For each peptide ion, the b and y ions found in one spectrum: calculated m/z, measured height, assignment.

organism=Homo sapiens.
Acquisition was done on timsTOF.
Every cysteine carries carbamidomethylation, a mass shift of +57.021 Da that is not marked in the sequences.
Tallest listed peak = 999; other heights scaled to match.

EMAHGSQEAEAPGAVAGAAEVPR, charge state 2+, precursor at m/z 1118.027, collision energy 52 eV
272.172	519	y2
469.186	999	b4
526.208	320	b5
571.320	826	y5
613.240	879	b6
699.378	746	y7
741.298	333	b7
770.416	719	y8
870.341	573	b8
941.378	559	b9
1070.421	559	b10
1094.595	373	y12
1165.632	893	y13
1294.675	546	y14

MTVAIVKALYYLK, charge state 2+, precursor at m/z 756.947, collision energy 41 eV
332.164	207	b3
403.201	999	b4
516.285	799	b5
615.353	972	b6
898.540	558	y7
997.608	400	y8
1110.692	372	y9
1181.729	482	y10

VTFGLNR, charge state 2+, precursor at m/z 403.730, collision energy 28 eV
289.162	474	y2
402.246	863	y3
459.267	491	y4
606.336	999	y5
707.383	948	y6

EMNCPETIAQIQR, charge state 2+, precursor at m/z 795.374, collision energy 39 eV
303.178	470	y2
375.133	799	b3
416.262	740	y3
535.164	846	b4
544.320	740	y4
615.357	881	y5
632.217	658	b5
728.441	611	y6
829.489	505	y7
958.532	670	y8
975.391	529	b8
1055.584	999	y9
1215.615	388	y10
1287.571	447	b11

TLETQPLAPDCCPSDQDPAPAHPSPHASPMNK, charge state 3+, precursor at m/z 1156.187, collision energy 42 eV
489.249	999	y4
573.288	725	b5
576.281	326	y5
647.318	599	y6
685.835	589	y13(2+)
769.880	463	y15(2+)
783.425	400	b7
854.462	473	b8
1342.568	894	y25(2+)
1447.636	641	y27(2+)

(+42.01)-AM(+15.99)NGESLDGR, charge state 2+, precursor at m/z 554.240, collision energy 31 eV
432.155	999	b4
460.251	759	y4
547.283	939	y5
561.197	739	b5
676.326	689	y6
733.348	729	y7
847.390	679	y8

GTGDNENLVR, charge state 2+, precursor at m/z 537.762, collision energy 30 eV
331.125	416	b4
387.271	590	y3
501.314	575	y4
630.357	666	y5
744.400	999	y6
859.427	643	y7
916.448	885	y8

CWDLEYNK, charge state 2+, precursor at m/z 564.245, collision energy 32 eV
261.156	634	y2
424.219	706	y3
462.144	951	b3
553.262	896	y4
575.228	539	b4
666.346	516	y5
704.271	278	b5
781.373	611	y6
867.334	999	b6
967.452	270	y7

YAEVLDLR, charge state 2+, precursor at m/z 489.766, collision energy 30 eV
288.203	156	y2
364.150	674	b3
403.230	307	y3
516.314	656	y4
615.382	475	y5
744.425	975	y6
804.414	319	b7
815.462	999	y7

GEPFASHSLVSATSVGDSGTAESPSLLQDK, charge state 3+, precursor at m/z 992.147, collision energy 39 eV
502.230	696	b5
589.262	745	b6
724.349	999	y14(2+)
752.860	679	y15(2+)
764.376	434	b16(2+)
800.451	884	y7
802.394	410	y16(2+)
887.483	360	y8
893.916	98	b19(2+)
944.440	835	b20(2+)
975.469	647	y20(2+)
1016.526	557	y9
1025.505	90	b10
1044.479	393	b22(2+)
1087.563	516	y10
1087.995	516	b23(2+)
1284.622	852	b13

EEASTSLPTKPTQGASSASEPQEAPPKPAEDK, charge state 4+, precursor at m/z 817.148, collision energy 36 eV
259.092	650	b2
330.130	514	b3
441.240	699	y8(2+)
605.241	805	b6
605.309	824	y11(2+)
653.836	921	y12(2+)
685.844	989	b13(2+)
718.325	504	b7
749.873	999	b15(2+)
761.873	699	y14(2+)
784.420	204	y7
797.391	543	y15(2+)
881.473	844	y8
884.423	727	y17(2+)
919.942	601	y18(2+)
952.510	330	y9
1081.552	582	y10
1111.532	485	y22(2+)
1331.172	572	y26(2+)

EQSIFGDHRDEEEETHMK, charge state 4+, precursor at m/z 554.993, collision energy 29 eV
258.108	398	b2
415.212	450	y3
457.704	600	b8(2+)
516.260	379	y4
645.302	379	y5
720.812	340	y11(2+)
774.345	379	y6
778.326	633	y12(2+)
806.836	444	y13(2+)
880.371	999	y14(2+)
914.400	183	b8

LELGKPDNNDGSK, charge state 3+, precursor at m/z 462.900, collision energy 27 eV
260.622	926	y5(2+)
291.166	864	y3
487.731	999	y9(2+)
516.241	864	y10(2+)
520.236	853	y5
572.783	728	y11(2+)
634.279	385	y6
637.305	749	y12(2+)
749.306	812	y7
846.359	718	y8
1031.475	562	y10